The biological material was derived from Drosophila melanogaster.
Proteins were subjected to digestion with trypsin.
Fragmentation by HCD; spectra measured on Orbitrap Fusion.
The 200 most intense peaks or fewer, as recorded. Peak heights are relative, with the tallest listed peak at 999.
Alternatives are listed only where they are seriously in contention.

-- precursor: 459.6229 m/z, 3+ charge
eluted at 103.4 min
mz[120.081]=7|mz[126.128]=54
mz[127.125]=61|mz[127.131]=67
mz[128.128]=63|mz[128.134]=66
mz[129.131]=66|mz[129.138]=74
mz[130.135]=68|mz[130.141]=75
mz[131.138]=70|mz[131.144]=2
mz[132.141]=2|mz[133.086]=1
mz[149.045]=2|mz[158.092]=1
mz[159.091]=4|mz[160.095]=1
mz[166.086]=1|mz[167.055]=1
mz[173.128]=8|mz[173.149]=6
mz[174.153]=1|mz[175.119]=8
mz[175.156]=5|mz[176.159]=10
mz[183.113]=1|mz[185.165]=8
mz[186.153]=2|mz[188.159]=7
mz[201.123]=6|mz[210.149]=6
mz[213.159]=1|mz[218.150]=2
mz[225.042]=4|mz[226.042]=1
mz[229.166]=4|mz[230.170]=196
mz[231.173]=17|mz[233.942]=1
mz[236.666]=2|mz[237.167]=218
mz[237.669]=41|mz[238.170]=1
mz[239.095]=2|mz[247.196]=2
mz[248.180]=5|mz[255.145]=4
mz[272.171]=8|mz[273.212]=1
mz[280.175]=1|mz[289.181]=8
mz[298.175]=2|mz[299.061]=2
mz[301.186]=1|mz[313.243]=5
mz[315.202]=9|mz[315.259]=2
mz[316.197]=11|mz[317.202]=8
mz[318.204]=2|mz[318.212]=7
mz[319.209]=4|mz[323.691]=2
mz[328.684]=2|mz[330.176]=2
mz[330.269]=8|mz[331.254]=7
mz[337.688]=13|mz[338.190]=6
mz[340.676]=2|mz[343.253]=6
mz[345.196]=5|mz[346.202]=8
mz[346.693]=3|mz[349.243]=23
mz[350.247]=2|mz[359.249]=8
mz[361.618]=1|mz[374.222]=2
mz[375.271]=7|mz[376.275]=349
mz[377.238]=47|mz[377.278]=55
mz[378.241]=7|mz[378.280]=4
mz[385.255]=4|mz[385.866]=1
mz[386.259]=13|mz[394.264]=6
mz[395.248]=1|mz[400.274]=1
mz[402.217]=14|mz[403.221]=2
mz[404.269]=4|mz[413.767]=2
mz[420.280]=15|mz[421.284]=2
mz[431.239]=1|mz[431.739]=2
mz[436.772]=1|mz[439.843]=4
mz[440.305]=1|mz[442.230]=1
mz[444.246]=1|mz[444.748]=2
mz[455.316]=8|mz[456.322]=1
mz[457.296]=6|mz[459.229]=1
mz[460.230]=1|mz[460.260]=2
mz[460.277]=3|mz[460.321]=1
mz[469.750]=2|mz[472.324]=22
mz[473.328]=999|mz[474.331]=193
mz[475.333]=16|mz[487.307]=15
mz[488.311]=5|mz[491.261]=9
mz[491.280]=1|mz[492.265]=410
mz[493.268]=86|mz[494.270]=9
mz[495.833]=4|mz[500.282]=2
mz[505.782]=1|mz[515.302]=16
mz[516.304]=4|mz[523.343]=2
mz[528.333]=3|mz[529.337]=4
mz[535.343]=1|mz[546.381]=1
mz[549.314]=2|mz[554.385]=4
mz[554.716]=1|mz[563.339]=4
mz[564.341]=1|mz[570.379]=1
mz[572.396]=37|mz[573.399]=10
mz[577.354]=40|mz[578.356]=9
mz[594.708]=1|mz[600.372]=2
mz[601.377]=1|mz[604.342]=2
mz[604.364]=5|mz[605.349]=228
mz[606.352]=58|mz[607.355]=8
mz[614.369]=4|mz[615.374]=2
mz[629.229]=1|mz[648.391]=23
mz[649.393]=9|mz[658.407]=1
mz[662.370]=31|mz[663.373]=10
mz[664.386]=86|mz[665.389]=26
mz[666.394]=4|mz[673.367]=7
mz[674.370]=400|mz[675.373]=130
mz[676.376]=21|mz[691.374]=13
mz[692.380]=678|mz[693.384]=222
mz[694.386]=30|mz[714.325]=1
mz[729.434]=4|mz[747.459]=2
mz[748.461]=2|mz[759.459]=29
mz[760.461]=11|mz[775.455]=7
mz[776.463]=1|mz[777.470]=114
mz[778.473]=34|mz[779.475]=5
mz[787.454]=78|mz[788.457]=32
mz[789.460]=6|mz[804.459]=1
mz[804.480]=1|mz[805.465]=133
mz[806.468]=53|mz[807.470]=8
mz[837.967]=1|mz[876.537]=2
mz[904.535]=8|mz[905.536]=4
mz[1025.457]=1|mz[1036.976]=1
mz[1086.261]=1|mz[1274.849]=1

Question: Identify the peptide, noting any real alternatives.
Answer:
1. [+229.1629]-FDISIVPK[+229.1629] (prob. 0.99)

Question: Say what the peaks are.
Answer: y_1 +K[+229.1629] at 376.275, y_2 +P at 473.328, y_2 2+ at 237.167, y_3 +V at 572.396, b_1 +[+229.1629]-F at 377.238, b_2 +D at 492.265, b_3 +I at 605.349, b_4 +S at 692.380, b_5 +I at 805.465, b_6 +V at 904.535, y_1-NH3 at 359.249, y_2-H2O at 455.316, y_3-H2O at 554.385, b_4-H2O at 674.370, b_5-H2O at 787.454, a_1 at 349.243, a_3 at 577.354, a_4 at 664.386, a_5 at 777.470, a_6 at 876.537, internal-IS-CO at 173.128, internal-IS-H2O at 183.113, internal-IV-CO at 185.165, internal-IS at 201.123, internal-IV at 213.159, imm F at 120.081, whole tag at 230.170, tag reporter at 126.128, tag reporter at 127.125, tag reporter at 127.131, tag reporter at 128.128, tag reporter at 128.134, tag reporter at 129.131, tag reporter at 129.138, tag reporter at 130.135, tag reporter at 130.141, tag reporter at 131.138, tag reporter at 131.144, tag reporter isotope at 132.141, whole tag isotope at 231.173, y_2 2+ isotope at 237.669, y_2 2+ 2nd isotope at 238.170, a_1 isotope at 350.247, y_1 isotope at 377.278, b_1 isotope at 378.241, y_1 2nd isotope at 378.280, y_2-H2O isotope at 456.322, y_2 isotope at 474.331, y_2 2nd isotope at 475.333, b_2 isotope at 493.268, b_2 2nd isotope at 494.270, y_3 isotope at 573.399, a_3 isotope at 578.356, b_3 isotope at 606.352, b_3 2nd isotope at 607.355, a_4 isotope at 665.389, a_4 2nd isotope at 666.394, b_4-H2O isotope at 675.373, b_4-H2O 2nd isotope at 676.376, b_4 isotope at 693.384, b_4 2nd isotope at 694.386, a_5 isotope at 778.473, a_5 2nd isotope at 779.475, b_5-H2O isotope at 788.457, b_5-H2O 2nd isotope at 789.460, b_5 isotope at 806.468, b_5 2nd isotope at 807.470, b_6 isotope at 905.536

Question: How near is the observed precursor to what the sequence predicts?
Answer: Theoretical m/z 459.6233; mass error -0.9 ppm.